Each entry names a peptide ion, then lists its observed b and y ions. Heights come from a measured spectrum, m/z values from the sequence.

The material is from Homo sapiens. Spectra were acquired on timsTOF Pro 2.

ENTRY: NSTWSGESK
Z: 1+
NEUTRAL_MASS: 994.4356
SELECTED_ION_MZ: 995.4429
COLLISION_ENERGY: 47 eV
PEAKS
420.209|68 <y4>;507.241|85 <y5>
576.241|94 <b5>;693.320|74 <y6>
762.305|100 <b7>;794.368|85 <y7>
849.337|83 <b8>;881.400|69 <y8>

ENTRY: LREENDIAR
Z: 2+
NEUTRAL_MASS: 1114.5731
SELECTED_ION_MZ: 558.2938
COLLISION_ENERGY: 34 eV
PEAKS
359.240|81 <y3>;474.267|42 <y4>
588.310|78 <y5>;717.353|100 <y6>
757.348|42 <b6>;846.395|17 <y7>
870.432|62 <b7>;941.469|19 <b8>

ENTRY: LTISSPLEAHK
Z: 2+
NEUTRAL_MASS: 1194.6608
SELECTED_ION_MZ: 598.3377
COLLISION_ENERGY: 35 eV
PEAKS
284.172|62 <y2>;355.209|65 <y3>
415.255|12 <b4>;484.251|45 <y4>
597.336|12 <y5>;694.388|83 <y6>
781.420|99 <y7>;868.452|100 <y8>
981.536|48 <y9>;1082.584|22 <y10>

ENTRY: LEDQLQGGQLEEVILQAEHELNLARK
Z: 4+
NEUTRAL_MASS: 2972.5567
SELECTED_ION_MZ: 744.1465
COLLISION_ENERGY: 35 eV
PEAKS
358.161|29 <b3>;374.251|40 <y3>
486.219|39 <b4>;487.335|53 <y4>
490.785|50 <y8++>;590.825|100 <y10++>
599.304|48 <b5>;601.378|48 <y5>
654.855|77 <y11++>;711.397|63 <y12++>
714.462|18 <y6>;727.362|33 <b6>
767.939|41 <y13++>;784.384|27 <b7>
817.473|59 <y14++>;843.505|16 <y7>
881.994|37 <y15++>;946.515|42 <y16++>
969.464|31 <b9>;980.564|31 <y8>
1003.057|47 <y17++>;1082.548|7 <b10>
1109.606|15 <y9>;1124.108|34 <y20++>
1188.138|59 <y21++>;1211.590|33 <b11>
1308.702|30 <y11>;1308.709|15 <y23++>
1340.633|18 <b12>;1439.701|60 <b13>

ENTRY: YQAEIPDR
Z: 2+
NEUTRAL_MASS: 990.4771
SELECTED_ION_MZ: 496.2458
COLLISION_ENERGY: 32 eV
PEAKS
292.129|48 <b2>;363.166|36 <b3>
387.199|13 <y3>;500.283|81 <y4>
605.293|34 <b5>;629.325|63 <y5>
700.362|100 <y6>;828.421|44 <y7>

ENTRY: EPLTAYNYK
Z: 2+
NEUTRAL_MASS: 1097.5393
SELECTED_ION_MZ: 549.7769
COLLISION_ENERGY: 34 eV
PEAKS
310.176|59 <y2>;424.219|100 <y3>
587.282|82 <y4>;658.320|61 <y5>
759.367|74 <y6>;872.451|44 <y7>
969.504|49 <y8>

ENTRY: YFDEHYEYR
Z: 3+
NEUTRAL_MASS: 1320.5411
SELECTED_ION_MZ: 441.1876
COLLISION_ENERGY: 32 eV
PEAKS
338.182|27 <y2>;384.177|37 <y5++>
467.225|31 <y3>;506.212|52 <y7++>
630.288|100 <y4>;767.347|18 <y5>
896.390|24 <y6>;1011.417|24 <y7>

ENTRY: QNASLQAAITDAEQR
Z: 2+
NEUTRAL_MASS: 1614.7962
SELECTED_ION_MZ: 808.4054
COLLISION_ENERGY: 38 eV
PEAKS
303.178|98 <y2>;314.146|77 <b3>
401.178|43 <b4>;503.257|53 <y4>
514.262|93 <b5>;618.284|55 <y5>
642.321|73 <b6>;713.358|64 <b7>
719.332|52 <y6>;832.416|39 <y7>
897.479|50 <b9>;903.453|100 <y8>
974.490|53 <y9>;1102.549|59 <y10>
1215.633|62 <y11>;1302.665|19 <y12>
1373.702|9 <y13>

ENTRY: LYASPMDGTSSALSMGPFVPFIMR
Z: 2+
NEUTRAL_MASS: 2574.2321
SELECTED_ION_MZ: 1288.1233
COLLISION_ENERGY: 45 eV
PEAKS
663.365|77 <y5>;778.344|39 <b7>
936.413|100 <b9>;1006.554|34 <y8>
1063.576|14 <y9>

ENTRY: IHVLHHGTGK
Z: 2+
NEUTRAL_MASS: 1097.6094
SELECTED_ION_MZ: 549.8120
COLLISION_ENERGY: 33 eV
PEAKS
251.150|72 <b2>;350.219|96 <b3>
499.262|100 <y5>;600.362|55 <b5>
636.321|50 <y6>;749.405|41 <y7>
794.442|53 <b7>;848.474|68 <y8>
952.511|51 <b9>;985.533|51 <y9>

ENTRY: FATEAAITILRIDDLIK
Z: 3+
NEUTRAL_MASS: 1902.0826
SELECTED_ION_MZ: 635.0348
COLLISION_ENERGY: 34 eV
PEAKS
260.197|9 <y2>;320.160|73 <b3>
373.281|99 <y3>;449.203|94 <b4>
488.308|66 <y4>;520.240|74 <b5>
591.277|64 <b6>;600.372|55 <y10++>
603.335|72 <y5>;656.914|92 <y11++>
692.432|80 <y12++>;716.419|9 <y6>
727.951|82 <y13++>;792.472|100 <y14++>
822.454|60 <b15++>;842.996|39 <y15++>
872.520|9 <y7>;878.514|22 <y16++>
878.996|65 <b16++>;985.604|52 <y8>
1098.688|43 <y9>;1199.736|67 <y10>

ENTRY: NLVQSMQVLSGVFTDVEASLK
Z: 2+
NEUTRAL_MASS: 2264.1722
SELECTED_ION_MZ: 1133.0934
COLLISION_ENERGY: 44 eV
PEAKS
347.229|74 <y3>;542.293|98 <b5>
900.461|100 <b8>;1013.545|58 <b9>
1100.577|95 <b10>;1365.726|98 <y13>